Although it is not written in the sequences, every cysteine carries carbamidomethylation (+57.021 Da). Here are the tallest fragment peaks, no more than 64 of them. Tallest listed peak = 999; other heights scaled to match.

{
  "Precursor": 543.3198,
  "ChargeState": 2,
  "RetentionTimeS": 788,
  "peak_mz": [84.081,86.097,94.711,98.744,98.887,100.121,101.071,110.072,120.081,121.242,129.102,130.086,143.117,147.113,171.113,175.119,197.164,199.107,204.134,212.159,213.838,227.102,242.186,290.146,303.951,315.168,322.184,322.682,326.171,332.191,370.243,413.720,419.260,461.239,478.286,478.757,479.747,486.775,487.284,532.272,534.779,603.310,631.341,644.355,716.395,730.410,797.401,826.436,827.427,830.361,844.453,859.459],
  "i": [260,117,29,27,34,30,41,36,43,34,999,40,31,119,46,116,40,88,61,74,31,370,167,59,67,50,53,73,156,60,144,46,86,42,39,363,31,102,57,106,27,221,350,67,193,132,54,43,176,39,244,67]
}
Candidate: LKQLAAEQGK [confident]
Modifications: none
Theoretical neutral mass: 1084.6241 Da
Mass error: +0.9 ppm
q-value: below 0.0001
Protein match: Electron transfer flavoprotein-ubiquinone oxidoreductase, mitochondrial (Etfdh, Q921G7)
Location: 86-95
Order not fixed by the main ion series: none
Peak identities: K-NH3 immonium 84.081, L/I immonium 86.097, Q immonium 101.071, y1-H2O 129.102, y1-NH3 130.086, y1 147.113, y2 204.134, b2 242.186, y3-NH3 315.168, y3 332.191, b3 370.243, y8-H2O^2 413.720, y4 461.239, y9^2 486.775, y5 532.272, y6 603.310, y7 716.395, y8-H2O 826.436, y8-NH3 827.427, y8 844.453

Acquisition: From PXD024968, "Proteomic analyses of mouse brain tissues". The sample comes from Mus musculus. Digestion protease: trypsin. MS2 spectra: HCD, acquired on Q Exactive HF.